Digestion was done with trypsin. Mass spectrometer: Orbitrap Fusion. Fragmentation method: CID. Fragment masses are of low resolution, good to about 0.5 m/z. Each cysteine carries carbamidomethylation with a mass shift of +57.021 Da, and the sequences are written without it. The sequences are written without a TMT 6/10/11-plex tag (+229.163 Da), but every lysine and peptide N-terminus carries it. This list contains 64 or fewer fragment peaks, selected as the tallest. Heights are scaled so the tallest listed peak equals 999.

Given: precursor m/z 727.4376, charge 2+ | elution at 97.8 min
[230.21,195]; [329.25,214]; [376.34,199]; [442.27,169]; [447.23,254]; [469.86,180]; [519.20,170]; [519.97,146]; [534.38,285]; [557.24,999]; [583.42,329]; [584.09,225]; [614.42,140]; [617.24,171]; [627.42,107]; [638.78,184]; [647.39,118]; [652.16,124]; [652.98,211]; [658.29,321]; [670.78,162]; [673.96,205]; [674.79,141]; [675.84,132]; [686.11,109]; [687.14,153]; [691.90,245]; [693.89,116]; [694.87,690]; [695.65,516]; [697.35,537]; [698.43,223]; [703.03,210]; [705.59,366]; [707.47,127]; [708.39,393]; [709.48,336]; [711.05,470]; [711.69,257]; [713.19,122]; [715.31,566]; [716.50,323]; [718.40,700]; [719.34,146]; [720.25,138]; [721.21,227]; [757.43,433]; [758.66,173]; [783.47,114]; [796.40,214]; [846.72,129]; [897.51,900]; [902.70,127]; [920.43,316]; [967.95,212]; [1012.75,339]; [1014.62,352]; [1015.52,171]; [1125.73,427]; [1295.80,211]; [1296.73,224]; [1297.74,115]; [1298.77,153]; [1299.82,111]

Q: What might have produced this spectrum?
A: VLDTVYSAK
Reliability: 0.99

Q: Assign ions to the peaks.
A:
mz,ion
329.25,b1
376.34,y1
442.27,b2
447.23,y2
534.38,y3
557.24,b3
658.29,b4
697.35,y4
698.43,y4 M+1
718.40,p-H2O^2
757.43,b5
796.40,y5
897.51,y6
920.43,b6
1012.75,y7
1125.73,y8